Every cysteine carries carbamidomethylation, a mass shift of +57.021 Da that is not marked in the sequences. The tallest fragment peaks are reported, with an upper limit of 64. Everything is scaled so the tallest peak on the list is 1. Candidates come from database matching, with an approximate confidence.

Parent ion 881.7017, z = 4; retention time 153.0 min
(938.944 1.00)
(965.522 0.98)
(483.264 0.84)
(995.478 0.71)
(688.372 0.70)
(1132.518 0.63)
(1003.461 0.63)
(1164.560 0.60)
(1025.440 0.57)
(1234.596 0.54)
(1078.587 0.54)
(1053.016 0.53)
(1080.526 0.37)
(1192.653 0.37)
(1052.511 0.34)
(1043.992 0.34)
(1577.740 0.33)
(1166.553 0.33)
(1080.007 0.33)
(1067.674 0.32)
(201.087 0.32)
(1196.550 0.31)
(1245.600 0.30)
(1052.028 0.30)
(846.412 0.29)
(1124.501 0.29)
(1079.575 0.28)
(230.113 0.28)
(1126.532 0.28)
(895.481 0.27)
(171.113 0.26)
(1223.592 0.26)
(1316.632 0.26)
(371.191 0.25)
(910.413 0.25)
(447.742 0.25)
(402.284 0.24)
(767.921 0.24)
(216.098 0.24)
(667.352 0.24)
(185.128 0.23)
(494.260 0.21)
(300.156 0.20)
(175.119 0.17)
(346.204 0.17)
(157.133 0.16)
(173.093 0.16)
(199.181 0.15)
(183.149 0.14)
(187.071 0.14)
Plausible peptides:
1. LNRPDALNALNTQLLGELCTALEEADGNDKVR (0.99)
Calculated mass: 3522.7737 Da | Intensity explained: 64% | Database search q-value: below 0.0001 | From protein: enoyl-CoA hydratase (SPO0147, Q5LWT8) | Observed mass: 3522.778 Da
Fragment matches:
- 175.119: y1
- 402.284: y3
- 688.372: y6
- 1003.461: y9
- 1132.518: y10
- 1245.600: y11
- 1316.632: y12
- 1577.740: y14
- 910.413: y16^2
- 938.944: y17^2
- 995.478: y18^2
- 1052.028: y19^2
- 1166.553: y21^2
- 1223.592: y22^2
- 667.352: b6
- 447.742: b8^2
- 965.522: b9
- 483.264: b9^2
- 1078.587: b10
- 1192.653: b11
- 767.921: b14^2
- 157.133: internal AL-CO
- 171.113: internal LG
- 173.093: internal TA
- 185.128: internal AL
- 187.071: internal DA
- 201.087: internal EA
- 216.098: internal NT
- 230.113: internal TQ
- 300.156: internal DAL

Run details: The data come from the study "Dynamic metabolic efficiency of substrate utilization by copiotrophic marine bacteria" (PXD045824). Species listed for the study: Alteromonas macleodii and Ruegeria pomeroyi DSS-3. Experimental condition: strain: DSS-3; material: cells; medium: acetate. The proteins had been digested by trypsin. Instrument used: Orbitrap Fusion.